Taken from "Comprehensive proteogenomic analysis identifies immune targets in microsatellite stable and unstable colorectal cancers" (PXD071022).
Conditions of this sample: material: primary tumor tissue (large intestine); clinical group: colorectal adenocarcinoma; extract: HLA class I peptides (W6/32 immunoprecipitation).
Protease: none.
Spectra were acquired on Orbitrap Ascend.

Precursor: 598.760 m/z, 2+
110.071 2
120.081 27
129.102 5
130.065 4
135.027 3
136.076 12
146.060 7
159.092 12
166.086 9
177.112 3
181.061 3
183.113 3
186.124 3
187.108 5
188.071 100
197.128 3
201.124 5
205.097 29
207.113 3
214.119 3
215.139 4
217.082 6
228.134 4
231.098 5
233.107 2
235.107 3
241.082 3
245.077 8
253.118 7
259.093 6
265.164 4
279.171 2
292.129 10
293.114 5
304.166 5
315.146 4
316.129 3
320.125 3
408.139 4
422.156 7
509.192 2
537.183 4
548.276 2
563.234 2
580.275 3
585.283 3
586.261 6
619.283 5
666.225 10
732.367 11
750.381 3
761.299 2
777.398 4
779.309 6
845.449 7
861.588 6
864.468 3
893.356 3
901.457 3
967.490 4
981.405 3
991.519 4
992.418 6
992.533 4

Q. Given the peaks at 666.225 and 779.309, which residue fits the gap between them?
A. Here the gap is 113.084, a match for leucine or isoleucine (L/I) with its residue mass of 113.084.

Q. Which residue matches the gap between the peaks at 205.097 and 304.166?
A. Spacing 99.069 -> valine (V), residue mass 99.068.

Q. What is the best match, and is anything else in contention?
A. DEYEELNVW
Assignment confidence: 99%

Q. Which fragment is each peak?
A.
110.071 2 unknown
120.081 27 unknown
129.102 5 unknown
130.065 4 unknown
135.027 3 unknown
136.076 12 imm Y
146.060 7 unknown
159.092 12 imm W
166.086 9 unknown
177.112 3 unknown
181.061 3 unknown
183.113 3 unknown
186.124 3 unknown
187.108 5 unknown
188.071 100 unknown
197.128 3 unknown
201.124 5 unknown
205.097 29 y(1)
207.113 3 unknown
214.119 3 unknown
215.139 4 unknown
217.082 6 a(2)
228.134 4 unknown
231.098 5 unknown
233.107 2 unknown
235.107 3 unknown
241.082 3 unknown
245.077 8 b(2)
253.118 7 unknown
259.093 6 unknown
265.164 4 unknown
279.171 2 unknown
292.129 10 unknown
293.114 5 unknown
304.166 5 y(2)
315.146 4 unknown
316.129 3 unknown
320.125 3 unknown
408.139 4 b(3)
422.156 7 int. EYE
509.192 2 a(4)
537.183 4 b(4)
548.276 2 unknown
563.234 2 unknown
580.275 3 unknown
585.283 3 unknown
586.261 6 unknown
619.283 5 unknown
666.225 10 b(5)
732.367 11 unknown
750.381 3 unknown
761.299 2 b(6)-H2O
777.398 4 unknown
779.309 6 b(6)
845.449 7 unknown
861.588 6 unknown
864.468 3 unknown
893.356 3 b(7)
901.457 3 unknown
967.490 4 unknown
981.405 3 unknown
991.519 4 unknown
992.418 6 b(8)
992.533 4 unknown

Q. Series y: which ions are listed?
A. y1 and y2.

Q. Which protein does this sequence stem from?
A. DNA replication licensing factor MCM7 (MCM7, P33993), residues 699 to 707.